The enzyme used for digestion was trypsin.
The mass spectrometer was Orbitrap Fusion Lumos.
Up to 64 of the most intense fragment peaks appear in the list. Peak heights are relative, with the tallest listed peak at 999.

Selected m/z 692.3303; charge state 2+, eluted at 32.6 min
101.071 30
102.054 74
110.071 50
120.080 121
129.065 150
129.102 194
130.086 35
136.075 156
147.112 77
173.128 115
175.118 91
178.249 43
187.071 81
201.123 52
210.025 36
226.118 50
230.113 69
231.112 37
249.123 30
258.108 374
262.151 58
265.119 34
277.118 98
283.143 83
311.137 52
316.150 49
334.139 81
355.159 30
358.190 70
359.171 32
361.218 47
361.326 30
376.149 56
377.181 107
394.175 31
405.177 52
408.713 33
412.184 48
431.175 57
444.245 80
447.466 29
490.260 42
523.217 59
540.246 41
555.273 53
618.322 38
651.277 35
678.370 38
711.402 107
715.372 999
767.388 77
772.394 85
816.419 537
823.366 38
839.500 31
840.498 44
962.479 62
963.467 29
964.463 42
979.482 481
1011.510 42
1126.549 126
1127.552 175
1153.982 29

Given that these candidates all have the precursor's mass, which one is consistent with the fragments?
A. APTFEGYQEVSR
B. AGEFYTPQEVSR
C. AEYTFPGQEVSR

B

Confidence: near certain, 99%
Annotation: 101.071 [a(2)]; 102.054 [imm. E]; 120.080 [imm. F]; 129.065 [b(2)]; 136.075 [imm. Y]; 175.118 [y(1)]; 187.071 [int. GE]; 226.118 [int. PQ]; 230.113 [a(3)]; 249.123 [int. EF-28]; 258.108 [b(3)]; 262.151 [y(2)]; 265.119 [int. YT]; 277.118 [int. EF]; 283.143 [int. FY-28]; 311.137 [int. FY]; 316.150 [int. EVS]; 334.139 [int. GEF]; 355.159 [int. PQE]; 358.190 [y(6)^2+]; 361.218 [y(3)]; 377.181 [a(4)]; 394.175 [int. FYT-18]; 405.177 [b(4)]; 408.713 [y(7)^2+]; 412.184 [int. FYT]; 490.260 [y(4)]; 618.322 [y(5)]; 651.277 [b(6)-18]; 715.372 [y(6)]; 816.419 [y(7)]; 979.482 [y(8)]; 1126.549 [y(9)]; 1127.552 [y(9) 13C]